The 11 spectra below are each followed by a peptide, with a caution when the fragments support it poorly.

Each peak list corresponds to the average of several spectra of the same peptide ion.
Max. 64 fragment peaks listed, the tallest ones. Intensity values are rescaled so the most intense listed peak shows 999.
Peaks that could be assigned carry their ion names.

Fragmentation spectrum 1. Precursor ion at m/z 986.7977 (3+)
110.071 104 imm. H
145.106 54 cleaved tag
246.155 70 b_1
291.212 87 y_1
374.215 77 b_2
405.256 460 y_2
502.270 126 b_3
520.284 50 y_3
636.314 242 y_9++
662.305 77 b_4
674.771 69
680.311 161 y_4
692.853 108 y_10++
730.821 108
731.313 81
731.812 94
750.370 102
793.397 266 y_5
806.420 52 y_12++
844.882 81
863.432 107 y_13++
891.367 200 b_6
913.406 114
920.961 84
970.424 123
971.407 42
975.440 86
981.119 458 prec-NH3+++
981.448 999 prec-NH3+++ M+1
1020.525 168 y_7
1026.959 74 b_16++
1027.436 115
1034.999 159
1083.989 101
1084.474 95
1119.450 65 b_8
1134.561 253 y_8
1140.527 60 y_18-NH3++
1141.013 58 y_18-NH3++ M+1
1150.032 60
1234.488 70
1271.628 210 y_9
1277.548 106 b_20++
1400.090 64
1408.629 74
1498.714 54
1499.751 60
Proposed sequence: [iTRAQ4plex]-TQQC[Carbamidomethyl]NDNNNNINIHNNILC[Carbamidomethyl]DNK[iTRAQ4plex], probability 0.99
Modifications: an iTRAQ 4-plex tag on the N-terminus, carbamidomethylation on C4, carbamidomethylation on C19 and an iTRAQ 4-plex tag on K22
Backbone bonds with an ion: 18 of 21

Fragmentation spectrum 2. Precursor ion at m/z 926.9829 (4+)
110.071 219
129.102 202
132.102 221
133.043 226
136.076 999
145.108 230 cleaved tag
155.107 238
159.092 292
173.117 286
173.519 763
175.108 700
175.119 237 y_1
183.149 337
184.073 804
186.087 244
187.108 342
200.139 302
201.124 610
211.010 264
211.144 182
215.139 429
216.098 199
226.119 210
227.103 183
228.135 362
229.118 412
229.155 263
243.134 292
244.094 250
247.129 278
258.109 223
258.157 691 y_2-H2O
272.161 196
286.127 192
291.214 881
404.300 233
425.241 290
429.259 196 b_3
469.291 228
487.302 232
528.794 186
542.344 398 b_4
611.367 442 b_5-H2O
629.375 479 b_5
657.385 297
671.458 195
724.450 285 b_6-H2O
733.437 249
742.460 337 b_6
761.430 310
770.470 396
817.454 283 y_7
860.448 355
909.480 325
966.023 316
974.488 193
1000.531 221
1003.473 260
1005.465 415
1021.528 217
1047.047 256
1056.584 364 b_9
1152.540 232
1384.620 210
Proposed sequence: [iTRAQ4plex]-VANLSIGQELTEEDLTNILNFSNEVINLSNTR, probability 0.60 or none of these, probability 0.40

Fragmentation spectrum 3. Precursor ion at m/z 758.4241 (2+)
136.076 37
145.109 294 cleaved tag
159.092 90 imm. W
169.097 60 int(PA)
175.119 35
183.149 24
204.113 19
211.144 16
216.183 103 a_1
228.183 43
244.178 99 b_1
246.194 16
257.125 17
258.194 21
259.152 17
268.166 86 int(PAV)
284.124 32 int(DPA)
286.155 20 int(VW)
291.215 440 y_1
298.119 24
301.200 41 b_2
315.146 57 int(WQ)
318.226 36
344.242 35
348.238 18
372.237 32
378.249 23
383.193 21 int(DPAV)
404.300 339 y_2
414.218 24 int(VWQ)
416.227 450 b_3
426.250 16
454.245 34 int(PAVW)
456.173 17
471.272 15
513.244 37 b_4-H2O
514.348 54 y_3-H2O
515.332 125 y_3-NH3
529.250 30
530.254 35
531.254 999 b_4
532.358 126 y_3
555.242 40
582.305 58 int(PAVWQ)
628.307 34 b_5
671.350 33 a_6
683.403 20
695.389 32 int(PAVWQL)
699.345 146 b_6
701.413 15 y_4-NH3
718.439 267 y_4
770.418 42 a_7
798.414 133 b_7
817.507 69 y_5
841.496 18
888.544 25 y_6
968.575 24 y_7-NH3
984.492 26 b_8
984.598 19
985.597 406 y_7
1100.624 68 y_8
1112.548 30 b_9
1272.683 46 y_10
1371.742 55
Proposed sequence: [iTRAQ4plex]-VGDDPAVWQLK[iTRAQ4plex], probability 0.99
Modifications: an iTRAQ 4-plex tag on the N-terminus and an iTRAQ 4-plex tag on K11
Backbone bonds with an ion: 10 of 10

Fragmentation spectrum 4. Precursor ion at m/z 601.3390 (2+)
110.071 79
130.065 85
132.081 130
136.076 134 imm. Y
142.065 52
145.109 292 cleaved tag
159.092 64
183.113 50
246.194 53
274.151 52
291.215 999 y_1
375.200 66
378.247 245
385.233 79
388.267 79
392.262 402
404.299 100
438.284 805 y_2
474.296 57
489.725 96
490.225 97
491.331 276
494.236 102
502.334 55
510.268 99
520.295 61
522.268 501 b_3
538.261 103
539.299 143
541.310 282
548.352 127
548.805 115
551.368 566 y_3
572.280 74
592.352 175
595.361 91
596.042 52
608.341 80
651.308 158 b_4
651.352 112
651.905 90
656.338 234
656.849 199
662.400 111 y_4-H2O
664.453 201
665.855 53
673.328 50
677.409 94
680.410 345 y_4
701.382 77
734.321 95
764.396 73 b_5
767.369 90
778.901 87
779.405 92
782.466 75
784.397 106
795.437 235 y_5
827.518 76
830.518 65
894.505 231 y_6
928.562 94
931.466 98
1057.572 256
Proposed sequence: [iTRAQ4plex]-YVDELFK[iTRAQ4plex], probability 0.99
Modifications: an iTRAQ 4-plex tag on the N-terminus and an iTRAQ 4-plex tag on K7
Backbone bonds with an ion: 6 of 6

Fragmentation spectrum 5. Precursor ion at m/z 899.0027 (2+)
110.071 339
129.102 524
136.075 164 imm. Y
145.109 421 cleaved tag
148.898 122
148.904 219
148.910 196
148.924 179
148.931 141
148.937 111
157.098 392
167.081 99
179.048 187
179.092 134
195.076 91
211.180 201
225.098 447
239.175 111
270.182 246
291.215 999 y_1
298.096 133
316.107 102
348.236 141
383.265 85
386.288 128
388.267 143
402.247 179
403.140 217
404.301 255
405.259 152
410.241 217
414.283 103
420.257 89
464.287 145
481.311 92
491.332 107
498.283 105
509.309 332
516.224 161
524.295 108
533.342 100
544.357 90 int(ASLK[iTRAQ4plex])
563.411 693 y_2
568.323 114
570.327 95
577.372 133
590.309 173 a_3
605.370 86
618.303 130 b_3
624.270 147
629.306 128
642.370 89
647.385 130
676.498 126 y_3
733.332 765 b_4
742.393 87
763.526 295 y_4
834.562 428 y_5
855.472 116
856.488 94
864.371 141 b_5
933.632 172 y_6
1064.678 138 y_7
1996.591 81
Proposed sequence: [iTRAQ4plex]-YFYDMVASLK[iTRAQ4plex]K[iTRAQ4plex], probability 0.99
Modifications: an iTRAQ 4-plex tag on the N-terminus, an iTRAQ 4-plex tag on K10 and an iTRAQ 4-plex tag on K11
Backbone bonds with an ion: 8 of 10

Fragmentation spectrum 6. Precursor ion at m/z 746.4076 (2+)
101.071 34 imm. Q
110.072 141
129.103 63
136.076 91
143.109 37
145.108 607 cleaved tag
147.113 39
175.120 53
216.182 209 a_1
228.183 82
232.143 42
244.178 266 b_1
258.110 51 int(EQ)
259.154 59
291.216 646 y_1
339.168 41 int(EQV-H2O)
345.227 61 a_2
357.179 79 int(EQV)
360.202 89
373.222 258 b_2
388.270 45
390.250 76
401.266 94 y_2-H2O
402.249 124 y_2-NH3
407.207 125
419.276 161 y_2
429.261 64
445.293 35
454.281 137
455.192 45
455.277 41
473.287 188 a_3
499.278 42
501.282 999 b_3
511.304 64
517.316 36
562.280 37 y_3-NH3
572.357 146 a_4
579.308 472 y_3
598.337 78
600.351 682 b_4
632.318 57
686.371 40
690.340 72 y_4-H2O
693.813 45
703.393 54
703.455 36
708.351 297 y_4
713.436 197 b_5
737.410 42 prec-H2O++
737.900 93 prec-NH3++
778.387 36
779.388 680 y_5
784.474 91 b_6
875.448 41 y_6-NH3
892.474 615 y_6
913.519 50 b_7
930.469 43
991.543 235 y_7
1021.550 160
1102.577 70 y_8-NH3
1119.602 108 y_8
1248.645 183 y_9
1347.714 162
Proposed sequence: [iTRAQ4plex]-VEQVIAEC[Carbamidomethyl]QK[iTRAQ4plex], probability 0.99
Modifications: an iTRAQ 4-plex tag on the N-terminus, carbamidomethylation on C8 and an iTRAQ 4-plex tag on K10
Backbone bonds with an ion: 9 of 9

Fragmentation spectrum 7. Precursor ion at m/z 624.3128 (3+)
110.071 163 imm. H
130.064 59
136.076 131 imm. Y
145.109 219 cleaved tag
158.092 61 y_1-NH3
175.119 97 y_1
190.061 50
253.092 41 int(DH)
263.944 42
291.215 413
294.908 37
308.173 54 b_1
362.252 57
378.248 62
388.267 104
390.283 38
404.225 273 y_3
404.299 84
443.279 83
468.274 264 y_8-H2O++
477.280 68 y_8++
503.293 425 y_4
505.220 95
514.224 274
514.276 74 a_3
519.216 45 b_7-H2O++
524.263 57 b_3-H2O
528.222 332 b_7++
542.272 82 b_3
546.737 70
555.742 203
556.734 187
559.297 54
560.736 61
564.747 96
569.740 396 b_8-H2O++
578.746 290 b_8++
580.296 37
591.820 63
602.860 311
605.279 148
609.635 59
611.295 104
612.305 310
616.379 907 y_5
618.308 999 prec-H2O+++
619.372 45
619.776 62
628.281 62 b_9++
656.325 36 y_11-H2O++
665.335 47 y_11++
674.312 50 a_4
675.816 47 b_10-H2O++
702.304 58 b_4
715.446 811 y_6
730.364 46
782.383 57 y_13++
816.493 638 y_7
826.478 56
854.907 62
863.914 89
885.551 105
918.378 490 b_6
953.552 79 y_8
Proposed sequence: [iTRAQ4plex]-YSFC[Carbamidomethyl]TDHTVLVQTR, probability 0.99
Modifications: an iTRAQ 4-plex tag on the N-terminus and carbamidomethylation on C4
Backbone bonds with an ion: 10 of 13

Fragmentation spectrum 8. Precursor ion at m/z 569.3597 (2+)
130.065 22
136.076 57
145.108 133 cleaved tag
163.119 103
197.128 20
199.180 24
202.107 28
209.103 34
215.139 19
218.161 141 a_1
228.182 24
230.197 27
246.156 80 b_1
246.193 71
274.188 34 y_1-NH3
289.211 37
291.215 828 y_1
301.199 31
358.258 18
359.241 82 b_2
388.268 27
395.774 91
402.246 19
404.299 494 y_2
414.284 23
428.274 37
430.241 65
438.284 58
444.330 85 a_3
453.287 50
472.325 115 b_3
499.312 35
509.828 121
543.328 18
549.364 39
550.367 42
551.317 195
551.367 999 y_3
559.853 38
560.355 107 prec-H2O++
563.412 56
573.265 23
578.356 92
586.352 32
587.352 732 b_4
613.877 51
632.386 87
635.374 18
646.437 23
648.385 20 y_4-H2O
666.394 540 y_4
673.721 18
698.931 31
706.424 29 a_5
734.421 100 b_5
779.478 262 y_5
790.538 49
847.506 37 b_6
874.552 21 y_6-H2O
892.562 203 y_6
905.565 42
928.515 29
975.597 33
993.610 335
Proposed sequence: [iTRAQ4plex]-TLLDFLK[iTRAQ4plex], probability 0.99
Modifications: an iTRAQ 4-plex tag on the N-terminus and an iTRAQ 4-plex tag on K7
Backbone bonds with an ion: 6 of 6

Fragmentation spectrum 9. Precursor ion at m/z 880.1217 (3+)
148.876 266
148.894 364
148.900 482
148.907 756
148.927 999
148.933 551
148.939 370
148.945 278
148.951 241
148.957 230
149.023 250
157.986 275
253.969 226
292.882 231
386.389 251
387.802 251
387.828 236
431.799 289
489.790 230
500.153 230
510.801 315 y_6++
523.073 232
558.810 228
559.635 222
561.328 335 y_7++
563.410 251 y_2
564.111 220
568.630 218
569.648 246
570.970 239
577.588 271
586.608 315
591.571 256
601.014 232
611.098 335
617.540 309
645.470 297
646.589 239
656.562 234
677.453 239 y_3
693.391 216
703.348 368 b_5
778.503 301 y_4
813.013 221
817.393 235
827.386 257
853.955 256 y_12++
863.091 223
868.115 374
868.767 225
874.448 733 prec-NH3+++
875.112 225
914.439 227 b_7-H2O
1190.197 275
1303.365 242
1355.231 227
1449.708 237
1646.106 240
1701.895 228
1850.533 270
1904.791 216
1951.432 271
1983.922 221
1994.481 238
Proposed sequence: [iTRAQ4plex]-TNQTNQTNQTNQTNQTNK[iTRAQ4plex]K[iTRAQ4plex], probability 0.90
Modifications: an iTRAQ 4-plex tag on the N-terminus, an iTRAQ 4-plex tag on K18 and an iTRAQ 4-plex tag on K19
Backbone bonds with an ion: 7 of 18

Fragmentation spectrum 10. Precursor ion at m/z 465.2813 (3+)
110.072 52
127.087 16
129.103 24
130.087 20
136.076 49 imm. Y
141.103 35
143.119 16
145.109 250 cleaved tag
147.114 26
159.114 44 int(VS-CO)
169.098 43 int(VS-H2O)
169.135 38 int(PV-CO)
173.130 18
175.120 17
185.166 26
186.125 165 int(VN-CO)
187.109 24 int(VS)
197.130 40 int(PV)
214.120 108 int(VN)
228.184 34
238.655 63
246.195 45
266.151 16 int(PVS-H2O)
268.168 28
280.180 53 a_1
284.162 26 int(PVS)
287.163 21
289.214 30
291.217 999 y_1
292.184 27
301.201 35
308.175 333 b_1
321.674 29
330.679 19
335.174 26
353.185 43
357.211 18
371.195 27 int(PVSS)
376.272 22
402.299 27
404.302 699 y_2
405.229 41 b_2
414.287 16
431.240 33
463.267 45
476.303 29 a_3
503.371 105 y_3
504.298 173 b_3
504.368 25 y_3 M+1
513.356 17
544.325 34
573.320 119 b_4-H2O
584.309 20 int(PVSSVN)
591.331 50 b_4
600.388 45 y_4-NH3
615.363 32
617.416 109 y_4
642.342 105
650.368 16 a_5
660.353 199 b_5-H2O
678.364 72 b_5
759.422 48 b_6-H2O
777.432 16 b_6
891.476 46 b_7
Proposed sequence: [iTRAQ4plex]-YPVSSVNVIK[iTRAQ4plex], probability 0.99
Modifications: an iTRAQ 4-plex tag on the N-terminus and an iTRAQ 4-plex tag on K10
Backbone bonds with an ion: 9 of 9

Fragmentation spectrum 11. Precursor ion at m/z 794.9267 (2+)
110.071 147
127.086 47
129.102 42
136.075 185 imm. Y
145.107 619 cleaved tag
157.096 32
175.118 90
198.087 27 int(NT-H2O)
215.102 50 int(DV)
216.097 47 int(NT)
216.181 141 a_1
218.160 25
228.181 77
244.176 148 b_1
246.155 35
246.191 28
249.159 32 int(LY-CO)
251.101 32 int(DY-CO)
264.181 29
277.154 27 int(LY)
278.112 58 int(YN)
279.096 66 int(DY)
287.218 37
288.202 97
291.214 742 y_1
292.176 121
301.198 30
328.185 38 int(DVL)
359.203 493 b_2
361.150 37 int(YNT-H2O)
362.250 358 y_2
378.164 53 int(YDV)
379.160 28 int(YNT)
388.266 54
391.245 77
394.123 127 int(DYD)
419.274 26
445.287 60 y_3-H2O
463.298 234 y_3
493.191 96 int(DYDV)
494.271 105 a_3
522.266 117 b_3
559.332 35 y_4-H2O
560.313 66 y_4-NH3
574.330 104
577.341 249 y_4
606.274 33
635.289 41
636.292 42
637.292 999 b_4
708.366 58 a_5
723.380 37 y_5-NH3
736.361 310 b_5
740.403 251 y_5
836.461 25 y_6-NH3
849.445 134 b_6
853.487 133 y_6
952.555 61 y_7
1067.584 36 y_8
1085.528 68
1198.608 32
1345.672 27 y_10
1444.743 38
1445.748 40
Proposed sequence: [iTRAQ4plex]-VDYDVLYNTAK[iTRAQ4plex], probability 0.99
Modifications: an iTRAQ 4-plex tag on the N-terminus and an iTRAQ 4-plex tag on K11
Backbone bonds with an ion: 10 of 10

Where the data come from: Sample source (organism): Plasmodium falciparum. Fragmented by HCD.